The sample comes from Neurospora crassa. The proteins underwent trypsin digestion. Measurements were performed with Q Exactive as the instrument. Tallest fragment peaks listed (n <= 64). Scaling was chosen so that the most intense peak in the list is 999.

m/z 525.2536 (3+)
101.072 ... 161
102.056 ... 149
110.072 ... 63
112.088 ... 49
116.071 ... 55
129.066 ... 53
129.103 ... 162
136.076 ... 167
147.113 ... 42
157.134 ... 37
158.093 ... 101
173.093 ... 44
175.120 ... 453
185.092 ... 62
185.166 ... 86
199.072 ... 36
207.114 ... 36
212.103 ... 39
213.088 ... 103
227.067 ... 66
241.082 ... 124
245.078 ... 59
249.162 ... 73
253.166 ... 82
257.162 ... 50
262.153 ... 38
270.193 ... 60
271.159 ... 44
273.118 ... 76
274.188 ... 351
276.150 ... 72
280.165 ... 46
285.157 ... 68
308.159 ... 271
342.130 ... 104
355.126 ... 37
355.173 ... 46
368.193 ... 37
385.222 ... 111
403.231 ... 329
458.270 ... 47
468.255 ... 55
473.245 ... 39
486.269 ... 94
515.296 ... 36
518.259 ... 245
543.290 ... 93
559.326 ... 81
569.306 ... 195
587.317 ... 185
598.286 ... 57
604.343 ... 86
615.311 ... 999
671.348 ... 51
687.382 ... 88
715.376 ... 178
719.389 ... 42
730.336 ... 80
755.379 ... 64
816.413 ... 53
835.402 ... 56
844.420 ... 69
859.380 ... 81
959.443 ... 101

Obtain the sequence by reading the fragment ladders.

The precursor's neutral mass is 1572.739 Da, given m/z 525.2536 and charge 3+.

y-ion series, C-terminus onward, starting at 19.018 (water plus a proton):
y1 175.120: +156.102 = R
y2 274.188: +99.068 = V
y3 403.231: +129.043 = E
y4 518.259: +115.028 = D
y5 615.311: +97.052 = P
y6 730.336: +115.025 = D
y7 859.380: +129.044 = E
From the end of the y ladder to the whole peptide (MH+): 714.37 = a gap, left open

Here is the b series, read from the N-terminus and starting from a proton (1.007):
b2 270.193: +269.186 = a gap consistent with L/I + R
b3 385.222: +115.029 = D
b4 486.269: +101.047 = T
b5 587.317: +101.048 = T
b6 715.376: +128.059 = Q
b7 844.420: +129.044 = E
b8 959.443: +115.023 = D

From these steps alone: {269.186}DTTQEDPDEVR.

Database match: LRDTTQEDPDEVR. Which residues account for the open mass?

- LR: calculated 269.185, observed 269.186
Whole peptide: calculated 1572.738 Da, measured 1572.739.

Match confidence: 0.99
Fragment assignments: imm. Q (101.072), imm. E (102.056), imm. R-NH3 (112.088), y1-NH3+ (158.093), y1+ (175.120), int. DP-CO (185.092), int. DP (213.088), int. ED-H2O (227.067), int. ED (245.078), b2-NH3+ (253.166), y2-NH3+ (257.162), b2+ (270.193), y2+ (274.188), b5-H2O++ (285.157), y5++ (308.159), int. EDP (342.130), b3-NH3+ (368.193), b3+ (385.222), y3+ (403.231), a4+ (458.270), b4-H2O+ (468.255), b4+ (486.269), y4+ (518.259), b5-H2O+ (569.306), b5+ (587.317), y5-NH3+ (598.286), y5+ (615.311), a6+ (687.382), b6+ (715.376), y6+ (730.336), b7+ (844.420), y7+ (859.380), b8+ (959.443)